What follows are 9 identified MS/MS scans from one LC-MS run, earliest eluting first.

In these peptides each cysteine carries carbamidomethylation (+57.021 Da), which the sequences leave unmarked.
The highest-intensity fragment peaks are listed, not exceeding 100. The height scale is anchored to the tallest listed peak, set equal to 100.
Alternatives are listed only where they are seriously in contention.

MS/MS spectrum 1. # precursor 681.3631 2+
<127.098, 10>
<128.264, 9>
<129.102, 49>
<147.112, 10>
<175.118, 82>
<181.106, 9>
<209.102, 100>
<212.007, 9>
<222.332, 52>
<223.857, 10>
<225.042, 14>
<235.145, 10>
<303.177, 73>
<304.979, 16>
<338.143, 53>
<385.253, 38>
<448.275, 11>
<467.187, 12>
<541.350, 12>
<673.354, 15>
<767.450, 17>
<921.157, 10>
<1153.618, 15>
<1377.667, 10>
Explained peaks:
m/z 175.118: y1 +R
m/z 385.253: y3 +PL
m/z 541.350: y4 +R
m/z 767.450: y6 +PE
m/z 448.275: y7 2+ +K
m/z 1153.618: y9 +EE
m/z 209.102: b2 +AH
m/z 338.143: b3 +E
m/z 467.187: b4 +E
m/z 181.106: a2
Best hit: AHEEKPERPLR, probability 0.99
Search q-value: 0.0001
Neutral mass: 1360.712 Da

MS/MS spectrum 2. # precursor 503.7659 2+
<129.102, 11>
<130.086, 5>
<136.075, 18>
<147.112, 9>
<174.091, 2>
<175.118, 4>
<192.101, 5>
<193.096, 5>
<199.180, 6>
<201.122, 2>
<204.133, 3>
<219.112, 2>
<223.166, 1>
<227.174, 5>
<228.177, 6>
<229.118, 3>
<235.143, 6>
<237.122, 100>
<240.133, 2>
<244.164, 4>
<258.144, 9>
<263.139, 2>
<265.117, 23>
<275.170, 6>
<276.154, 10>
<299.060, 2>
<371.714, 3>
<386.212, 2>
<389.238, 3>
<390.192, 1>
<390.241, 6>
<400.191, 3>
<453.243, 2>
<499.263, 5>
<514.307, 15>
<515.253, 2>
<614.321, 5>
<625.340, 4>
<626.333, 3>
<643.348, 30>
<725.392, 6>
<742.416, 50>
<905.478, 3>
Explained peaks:
m/z 147.112: y1 +K
m/z 244.164: y2 +P
m/z 514.307: y4 +NR
m/z 643.348: y5 +E
m/z 742.416: y6 +V
m/z 371.714: y6 2+
m/z 905.478: y7 +Y
m/z 453.243: y7 2+
m/z 265.117: b2 +TY
m/z 129.102: y1-H2O
m/z 130.086: y1-NH3
m/z 625.340: y5-H2O
m/z 725.392: y6-NH3
m/z 237.122: a2
m/z 201.122: internal VE-CO
m/z 229.118: internal VE
m/z 235.143: internal YV-CO
m/z 263.139: internal YV
m/z 400.191: internal ENR
m/z 499.263: internal VENR
m/z 136.075: immonium Y
Best hit: TYVENRPK, probability 0.99
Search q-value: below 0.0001
Neutral mass: 1005.517 Da

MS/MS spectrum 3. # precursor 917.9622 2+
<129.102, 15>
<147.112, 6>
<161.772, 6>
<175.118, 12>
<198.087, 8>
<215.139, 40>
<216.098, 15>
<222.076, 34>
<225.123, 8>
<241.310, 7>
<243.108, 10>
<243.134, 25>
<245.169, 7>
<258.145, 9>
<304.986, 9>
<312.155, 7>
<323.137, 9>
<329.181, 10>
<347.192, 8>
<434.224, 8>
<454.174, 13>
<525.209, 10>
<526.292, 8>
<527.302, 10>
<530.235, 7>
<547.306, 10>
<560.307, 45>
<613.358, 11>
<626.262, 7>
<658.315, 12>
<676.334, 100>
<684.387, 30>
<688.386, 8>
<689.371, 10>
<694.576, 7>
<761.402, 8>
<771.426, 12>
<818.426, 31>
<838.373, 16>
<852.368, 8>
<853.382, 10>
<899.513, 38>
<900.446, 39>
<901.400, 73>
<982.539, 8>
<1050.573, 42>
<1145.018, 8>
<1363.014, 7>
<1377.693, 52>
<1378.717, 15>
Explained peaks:
m/z 147.112: y1 +K
m/z 560.307: y5
m/z 688.386: y6 +K
m/z 1050.573: y9 +PQH
m/z 1377.693: y12 +PET
m/z 689.371: y12 2+
m/z 243.134: b2 +EI
m/z 129.102: y1-H2O
m/z 258.145: y2-NH3
m/z 225.123: b2-H2O
m/z 312.155: b3-H2O
m/z 215.139: a2
m/z 329.181: internal ISQ
Best hit: EISQPETPQHKPSTQK, probability 0.90
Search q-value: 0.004
Neutral mass: 1833.910 Da

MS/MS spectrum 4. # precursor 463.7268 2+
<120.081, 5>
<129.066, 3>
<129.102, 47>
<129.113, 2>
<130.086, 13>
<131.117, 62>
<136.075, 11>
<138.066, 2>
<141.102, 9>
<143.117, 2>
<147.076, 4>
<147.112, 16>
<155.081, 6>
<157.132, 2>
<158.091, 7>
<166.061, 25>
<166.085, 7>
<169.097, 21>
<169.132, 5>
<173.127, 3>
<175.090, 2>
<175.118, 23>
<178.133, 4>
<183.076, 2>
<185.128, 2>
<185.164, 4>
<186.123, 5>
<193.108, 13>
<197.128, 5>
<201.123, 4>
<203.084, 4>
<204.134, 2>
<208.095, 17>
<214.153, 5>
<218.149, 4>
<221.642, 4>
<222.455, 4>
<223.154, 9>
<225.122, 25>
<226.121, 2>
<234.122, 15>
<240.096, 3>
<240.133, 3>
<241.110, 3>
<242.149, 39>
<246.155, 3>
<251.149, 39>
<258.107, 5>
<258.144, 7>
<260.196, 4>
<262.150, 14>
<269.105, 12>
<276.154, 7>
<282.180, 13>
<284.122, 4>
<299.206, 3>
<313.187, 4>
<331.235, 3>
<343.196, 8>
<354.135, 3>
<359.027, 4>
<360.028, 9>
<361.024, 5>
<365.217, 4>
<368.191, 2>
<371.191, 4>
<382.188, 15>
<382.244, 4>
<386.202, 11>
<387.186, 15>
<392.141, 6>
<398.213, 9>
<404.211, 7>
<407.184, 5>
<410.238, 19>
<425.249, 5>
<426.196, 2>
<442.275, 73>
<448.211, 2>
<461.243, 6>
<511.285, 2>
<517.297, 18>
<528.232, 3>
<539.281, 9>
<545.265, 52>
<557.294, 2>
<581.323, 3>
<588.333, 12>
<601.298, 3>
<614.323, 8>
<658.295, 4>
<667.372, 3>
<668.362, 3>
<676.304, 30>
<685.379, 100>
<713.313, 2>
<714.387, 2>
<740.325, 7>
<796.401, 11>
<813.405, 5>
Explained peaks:
m/z 175.118: y1 +R
m/z 262.150: y2 +S
m/z 448.211: y4 +GE
m/z 545.265: y5 +P
m/z 676.304: y6 +M
m/z 407.184: y7 2+ +H
m/z 251.149: b2 +IH
m/z 382.188: b3 +M
m/z 158.091: y1-NH3
m/z 658.295: y6-H2O
m/z 223.154: a2
m/z 129.113: immonium R
Best hit: IHMPGESR, probability 0.99
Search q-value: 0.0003
Neutral mass: 925.439 Da

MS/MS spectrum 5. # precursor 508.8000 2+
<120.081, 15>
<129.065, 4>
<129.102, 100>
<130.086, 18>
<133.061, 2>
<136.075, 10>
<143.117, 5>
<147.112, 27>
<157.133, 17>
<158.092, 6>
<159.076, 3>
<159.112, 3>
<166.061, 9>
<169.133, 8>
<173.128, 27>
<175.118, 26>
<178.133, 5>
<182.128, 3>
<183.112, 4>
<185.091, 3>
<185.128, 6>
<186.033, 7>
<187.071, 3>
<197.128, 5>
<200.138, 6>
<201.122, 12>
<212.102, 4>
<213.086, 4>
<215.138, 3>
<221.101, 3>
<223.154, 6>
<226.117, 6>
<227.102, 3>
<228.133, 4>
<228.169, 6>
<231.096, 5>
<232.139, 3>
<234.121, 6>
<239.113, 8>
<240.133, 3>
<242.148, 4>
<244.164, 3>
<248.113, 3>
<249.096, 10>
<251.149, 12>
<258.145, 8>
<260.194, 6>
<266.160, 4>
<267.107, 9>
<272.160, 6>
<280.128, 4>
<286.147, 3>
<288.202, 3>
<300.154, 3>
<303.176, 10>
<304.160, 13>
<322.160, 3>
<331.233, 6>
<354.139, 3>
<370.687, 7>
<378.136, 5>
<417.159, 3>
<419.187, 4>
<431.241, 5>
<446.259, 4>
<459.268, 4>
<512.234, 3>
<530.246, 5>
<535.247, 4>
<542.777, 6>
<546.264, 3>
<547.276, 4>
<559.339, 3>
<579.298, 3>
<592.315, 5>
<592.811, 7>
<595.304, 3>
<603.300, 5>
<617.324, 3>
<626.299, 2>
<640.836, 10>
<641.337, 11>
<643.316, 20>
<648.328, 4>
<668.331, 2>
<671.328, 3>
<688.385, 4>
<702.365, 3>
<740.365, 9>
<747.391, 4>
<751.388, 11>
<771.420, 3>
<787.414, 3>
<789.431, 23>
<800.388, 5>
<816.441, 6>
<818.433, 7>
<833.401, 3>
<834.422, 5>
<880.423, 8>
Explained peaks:
m/z 147.112: y1 +K
m/z 260.194: y2 +L
m/z 331.233: y3 +A
m/z 446.259: y4 +D
m/z 559.339: y5 +I
m/z 688.385: y6 +E
m/z 789.431: y7 +T
m/z 459.268: y8 2+ +K
m/z 228.169: b2 +VK
m/z 129.102: y1-H2O
m/z 130.086: y1-NH3
m/z 771.420: y7-H2O
Best hit: VKTEIDALK, probability 0.90
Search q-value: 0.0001
Neutral mass: 1015.585 Da

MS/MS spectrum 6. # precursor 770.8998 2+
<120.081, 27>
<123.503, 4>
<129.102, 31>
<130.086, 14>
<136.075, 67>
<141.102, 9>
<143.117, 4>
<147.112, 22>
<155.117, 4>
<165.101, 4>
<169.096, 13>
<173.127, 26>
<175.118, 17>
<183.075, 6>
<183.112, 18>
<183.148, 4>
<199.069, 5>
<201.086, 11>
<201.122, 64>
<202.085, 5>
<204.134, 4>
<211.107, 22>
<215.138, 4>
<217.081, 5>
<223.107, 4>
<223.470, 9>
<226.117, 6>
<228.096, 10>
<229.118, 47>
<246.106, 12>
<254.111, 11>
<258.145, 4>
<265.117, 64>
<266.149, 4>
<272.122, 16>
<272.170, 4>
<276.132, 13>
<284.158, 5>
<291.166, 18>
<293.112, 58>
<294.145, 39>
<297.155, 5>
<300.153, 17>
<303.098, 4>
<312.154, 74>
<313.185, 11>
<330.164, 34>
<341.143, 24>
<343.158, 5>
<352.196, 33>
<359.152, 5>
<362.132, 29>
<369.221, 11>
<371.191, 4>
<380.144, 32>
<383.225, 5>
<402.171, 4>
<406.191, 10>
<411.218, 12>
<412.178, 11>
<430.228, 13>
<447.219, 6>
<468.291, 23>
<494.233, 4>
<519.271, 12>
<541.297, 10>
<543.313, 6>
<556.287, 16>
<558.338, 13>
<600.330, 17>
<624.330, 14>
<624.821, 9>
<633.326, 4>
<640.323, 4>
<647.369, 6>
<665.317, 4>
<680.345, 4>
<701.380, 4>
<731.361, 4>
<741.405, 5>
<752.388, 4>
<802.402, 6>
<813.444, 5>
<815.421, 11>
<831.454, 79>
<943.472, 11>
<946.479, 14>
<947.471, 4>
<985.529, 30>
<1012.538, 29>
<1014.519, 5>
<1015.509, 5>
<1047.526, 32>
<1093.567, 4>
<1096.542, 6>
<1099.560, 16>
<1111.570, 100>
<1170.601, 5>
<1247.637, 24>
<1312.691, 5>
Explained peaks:
m/z 147.112: y1 +K
m/z 731.361: y7
m/z 802.402: y8 +A
m/z 1012.538: y10 +PI
m/z 1099.560: y11 +S
m/z 1170.601: y12 +A
m/z 1312.691: y14 +AA
m/z 229.118: b2 +VE
m/z 300.153: b3 +A
m/z 371.191: b4 +A
m/z 129.102: y1-H2O
m/z 130.086: y1-NH3
m/z 258.145: y2-NH3
m/z 211.107: b2-H2O
m/z 201.122: a2
Best hit: VEAAASPIAEAAANQK, probability 0.99
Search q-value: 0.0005
Neutral mass: 1539.785 Da
Probably co-isolated: YESLTDPSKLDSGK [z=2] - y2 204.134, y3 291.166, b2 293.112, b3 380.144, y4 406.191, y6 647.369, y8 831.454, y9 946.479, y10 1047.526, y12 1247.637

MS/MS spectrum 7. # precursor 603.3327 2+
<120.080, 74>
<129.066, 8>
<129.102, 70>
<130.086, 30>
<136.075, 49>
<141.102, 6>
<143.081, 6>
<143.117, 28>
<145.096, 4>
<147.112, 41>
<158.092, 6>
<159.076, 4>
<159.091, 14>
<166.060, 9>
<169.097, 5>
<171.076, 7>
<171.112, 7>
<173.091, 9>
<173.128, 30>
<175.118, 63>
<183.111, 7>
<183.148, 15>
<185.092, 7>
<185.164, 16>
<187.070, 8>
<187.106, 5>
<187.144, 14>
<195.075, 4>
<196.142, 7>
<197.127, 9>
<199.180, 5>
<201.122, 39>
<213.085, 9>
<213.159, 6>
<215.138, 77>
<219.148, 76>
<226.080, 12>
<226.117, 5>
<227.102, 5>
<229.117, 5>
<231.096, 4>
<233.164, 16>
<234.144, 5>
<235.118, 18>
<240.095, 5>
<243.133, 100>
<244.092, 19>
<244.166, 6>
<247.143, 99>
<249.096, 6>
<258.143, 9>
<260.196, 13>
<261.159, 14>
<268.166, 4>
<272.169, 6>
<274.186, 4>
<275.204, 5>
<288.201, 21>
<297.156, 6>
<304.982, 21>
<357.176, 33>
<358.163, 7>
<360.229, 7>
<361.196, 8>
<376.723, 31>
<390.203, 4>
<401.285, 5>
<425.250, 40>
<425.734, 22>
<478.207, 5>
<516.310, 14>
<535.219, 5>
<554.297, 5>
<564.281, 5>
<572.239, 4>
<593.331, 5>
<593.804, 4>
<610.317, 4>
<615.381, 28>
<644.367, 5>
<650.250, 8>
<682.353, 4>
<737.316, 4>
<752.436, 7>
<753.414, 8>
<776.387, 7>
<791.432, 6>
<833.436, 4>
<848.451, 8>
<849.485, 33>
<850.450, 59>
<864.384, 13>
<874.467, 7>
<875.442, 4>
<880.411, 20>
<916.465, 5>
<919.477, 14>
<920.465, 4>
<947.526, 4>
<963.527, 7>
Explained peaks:
m/z 175.118: y1 +R
m/z 554.297: y4 +LHE
m/z 682.353: y5 +Q
m/z 753.414: y6 +A
m/z 850.450: y7 +P
m/z 425.734: y7 2+
m/z 963.527: y8 +L
m/z 243.133: b2 +IE
m/z 158.092: y1-NH3
m/z 833.436: y7-NH3
m/z 215.138: a2
m/z 297.156: internal PAQ
Best hit: IELPAQLHER, probability 0.99
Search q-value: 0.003
Neutral mass: 1204.651 Da

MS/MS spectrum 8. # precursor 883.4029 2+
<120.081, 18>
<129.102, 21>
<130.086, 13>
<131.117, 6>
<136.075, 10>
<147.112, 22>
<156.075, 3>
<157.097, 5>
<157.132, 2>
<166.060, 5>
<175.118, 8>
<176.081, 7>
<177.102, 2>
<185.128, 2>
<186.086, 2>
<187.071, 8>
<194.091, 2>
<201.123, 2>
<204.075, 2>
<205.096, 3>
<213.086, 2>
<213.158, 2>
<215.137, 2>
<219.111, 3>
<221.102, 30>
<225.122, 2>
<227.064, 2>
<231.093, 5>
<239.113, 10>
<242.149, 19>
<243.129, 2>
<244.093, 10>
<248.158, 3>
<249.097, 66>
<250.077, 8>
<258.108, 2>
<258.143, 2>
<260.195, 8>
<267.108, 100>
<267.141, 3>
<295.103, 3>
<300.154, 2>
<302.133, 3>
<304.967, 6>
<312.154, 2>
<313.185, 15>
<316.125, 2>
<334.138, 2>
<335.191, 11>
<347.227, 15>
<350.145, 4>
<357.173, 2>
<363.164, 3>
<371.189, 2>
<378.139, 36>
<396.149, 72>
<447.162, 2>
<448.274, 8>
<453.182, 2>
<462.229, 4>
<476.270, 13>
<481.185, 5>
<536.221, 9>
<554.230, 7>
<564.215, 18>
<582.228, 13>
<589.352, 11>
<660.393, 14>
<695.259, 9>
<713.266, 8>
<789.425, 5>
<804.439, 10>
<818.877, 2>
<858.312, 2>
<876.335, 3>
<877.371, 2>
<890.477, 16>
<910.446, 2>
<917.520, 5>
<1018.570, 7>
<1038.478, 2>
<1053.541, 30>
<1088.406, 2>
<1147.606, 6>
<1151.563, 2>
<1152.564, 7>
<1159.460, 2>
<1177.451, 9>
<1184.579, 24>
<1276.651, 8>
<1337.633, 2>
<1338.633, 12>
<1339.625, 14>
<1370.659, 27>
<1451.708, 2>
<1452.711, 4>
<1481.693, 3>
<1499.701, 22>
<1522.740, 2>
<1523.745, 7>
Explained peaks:
m/z 147.112: y1 +K
m/z 260.195: y2 +L
m/z 347.227: y3 +S
m/z 476.270: y4 +E
m/z 589.352: y5 +L
m/z 660.393: y6 +A
m/z 789.425: y7 +E
m/z 890.477: y8 +T
m/z 1053.541: y9 +Y
m/z 1184.579: y10 +M
m/z 1370.659: y11 +W
m/z 1499.701: y12 +E
m/z 818.877: y13 2+ +H
m/z 267.108: b2 +EH
m/z 396.149: b3 +E
m/z 582.228: b4 +W
m/z 713.266: b5 +M
m/z 876.335: b6 +Y
m/z 1177.451: b9 +TEA
m/z 129.102: y1-H2O
m/z 130.086: y1-NH3
m/z 1481.693: y12-H2O
m/z 249.097: b2-H2O
m/z 378.139: b3-H2O
m/z 564.215: b4-H2O
m/z 695.259: b5-H2O
m/z 858.312: b6-H2O
m/z 1088.406: b8-H2O
m/z 239.113: a2
m/z 554.230: a4
m/z 157.132: internal AL-CO
m/z 185.128: internal AL
m/z 201.123: internal SL
m/z 302.133: internal TEA
m/z 316.125: internal EW
m/z 453.182: internal HEW
m/z 481.185: internal WMY
m/z 136.075: immonium Y
Best hit: EHEWMYTEALESLK, probability 0.99
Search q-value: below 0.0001
Neutral mass: 1764.791 Da

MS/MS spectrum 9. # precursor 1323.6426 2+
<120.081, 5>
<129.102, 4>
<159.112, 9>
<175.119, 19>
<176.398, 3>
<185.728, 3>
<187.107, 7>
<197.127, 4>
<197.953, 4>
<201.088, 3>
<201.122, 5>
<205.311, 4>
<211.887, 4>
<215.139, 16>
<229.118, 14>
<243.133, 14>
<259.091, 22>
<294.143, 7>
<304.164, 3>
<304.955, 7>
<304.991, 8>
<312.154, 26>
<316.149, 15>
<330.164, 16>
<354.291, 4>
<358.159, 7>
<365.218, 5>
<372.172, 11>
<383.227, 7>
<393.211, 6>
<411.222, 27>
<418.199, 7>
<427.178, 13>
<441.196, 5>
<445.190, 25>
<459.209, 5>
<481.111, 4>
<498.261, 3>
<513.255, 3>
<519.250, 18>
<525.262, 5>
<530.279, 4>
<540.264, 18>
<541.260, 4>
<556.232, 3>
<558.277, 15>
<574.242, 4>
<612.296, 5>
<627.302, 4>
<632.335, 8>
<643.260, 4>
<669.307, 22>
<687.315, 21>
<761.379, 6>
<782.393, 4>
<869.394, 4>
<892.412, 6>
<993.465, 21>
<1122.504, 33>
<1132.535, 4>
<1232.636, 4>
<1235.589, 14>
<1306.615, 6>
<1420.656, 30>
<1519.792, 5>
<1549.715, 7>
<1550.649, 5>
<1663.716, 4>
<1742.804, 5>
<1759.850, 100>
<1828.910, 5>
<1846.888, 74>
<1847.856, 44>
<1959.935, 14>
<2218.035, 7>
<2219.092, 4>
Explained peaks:
m/z 175.119: y1 +R
m/z 304.164: y2 +E
m/z 418.199: y3 +N
m/z 519.250: y4 +T
m/z 632.335: y5 +L
m/z 761.379: y6 +E
m/z 892.412: y7 +M
m/z 993.465: y8 +T
m/z 1122.504: y9 +E
m/z 1235.589: y10 +I
m/z 1306.615: y11 +A
m/z 1420.656: y12 +N
m/z 1549.715: y13 +E
m/z 1759.850: y15 +PL
m/z 1846.888: y16 +S
m/z 1959.935: y17 +I
m/z 2218.035: y19 +EE
m/z 243.133: b2 +EI
m/z 330.164: b3 +S
m/z 558.277: b5 +VE
m/z 687.315: b6 +E
m/z 1742.804: y15-NH3
m/z 312.154: b3-H2O
m/z 411.222: b4-H2O
m/z 540.264: b5-H2O
m/z 669.307: b6-H2O
m/z 782.393: b7-H2O
m/z 215.139: a2
m/z 530.279: a5
m/z 159.112: internal SV-CO
m/z 187.107: internal SV
m/z 201.122: internal IS
m/z 229.118: internal VE
m/z 259.091: internal EE
m/z 316.149: internal SVE
m/z 358.159: internal VEE
m/z 372.172: internal EEI
m/z 445.190: internal SVEE
m/z 459.209: internal EEIS
m/z 525.262: internal PLENA
Best hit: EISVEEISPLENAIETMELTNER, probability 0.99
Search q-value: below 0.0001
Neutral mass: 2645.271 Da

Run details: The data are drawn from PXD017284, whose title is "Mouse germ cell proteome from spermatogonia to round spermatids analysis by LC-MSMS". Derived from Mus musculus. Proteomic profiling of mouse male germ cells isolated at nine sub-stages of spermatogenesis, from spermatogonia through meiosis to round spermatids. Each sample's peptides were split into five high-pH fractions and each fraction was analysed three times. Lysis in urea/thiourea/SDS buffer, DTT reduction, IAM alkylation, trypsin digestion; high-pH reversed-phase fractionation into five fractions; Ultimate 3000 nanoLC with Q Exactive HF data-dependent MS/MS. The sample: material: male germ cells; fraction: fraction 1. The peptides result from digestion with trypsin. The instrument was Q Exactive HF, and the fragmentation method was HCD.